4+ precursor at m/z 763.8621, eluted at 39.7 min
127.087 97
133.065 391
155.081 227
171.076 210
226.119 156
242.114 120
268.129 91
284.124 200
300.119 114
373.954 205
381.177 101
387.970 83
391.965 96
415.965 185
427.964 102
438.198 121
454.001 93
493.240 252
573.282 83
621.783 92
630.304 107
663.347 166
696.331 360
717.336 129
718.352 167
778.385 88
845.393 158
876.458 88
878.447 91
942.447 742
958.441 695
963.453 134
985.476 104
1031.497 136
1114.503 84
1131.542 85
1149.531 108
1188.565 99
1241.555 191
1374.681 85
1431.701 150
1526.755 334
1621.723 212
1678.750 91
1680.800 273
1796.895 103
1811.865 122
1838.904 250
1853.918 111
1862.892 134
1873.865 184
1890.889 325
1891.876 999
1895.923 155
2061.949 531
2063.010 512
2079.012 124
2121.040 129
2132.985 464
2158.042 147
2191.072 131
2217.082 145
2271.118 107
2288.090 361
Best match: GLP(ox)GPPGAPGPQGFQGPPGEP(ox)GEPGASGPM(ox)GPR, 0.10; or GLPGPP(ox)GAPGPQGFQGPPGEP(ox)GEPGASGPM(ox)GPR, 0.10; or GLP(ox)GPPGAPGPQGFQGPPGEPGEP(ox)GASGPM(ox)GPR, 0.10; or something unlisted, 0.70
The fragments leave the site open.
Measured neutral mass: 3051.419 Da
Assigned peaks (top candidate):
- 573.282: y5
- 630.304: y6
- 663.347: b8
- 717.336: y7
- 845.393: y9
- 878.447: y10-CH4SO
- 942.447: y10
- 1241.555: y13
- 1374.681: b15
- 1431.701: b16
- 1621.723: y17
- 1678.750: y18
- 1811.865: b20

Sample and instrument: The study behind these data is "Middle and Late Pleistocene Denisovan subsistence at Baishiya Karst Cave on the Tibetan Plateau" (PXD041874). Palaeoproteomic (ZooMS and shotgun LC-MS/MS) study of the Pleistocene faunal assemblage from a cave on the Tibetan Plateau, used to identify animal taxa and a hominin rib and to study Denisovan subsistence. Modern reference bones of mammal species living in or around the Tibetan Plateau were analysed by LC-MS/MS to build a collagen peptide reference database for taxonomic identification. Recorded for this sample: material: bone; setting: modern reference specimen. Peptides were generated by digestion with trypsin. Data were collected on Orbitrap Exploris 480.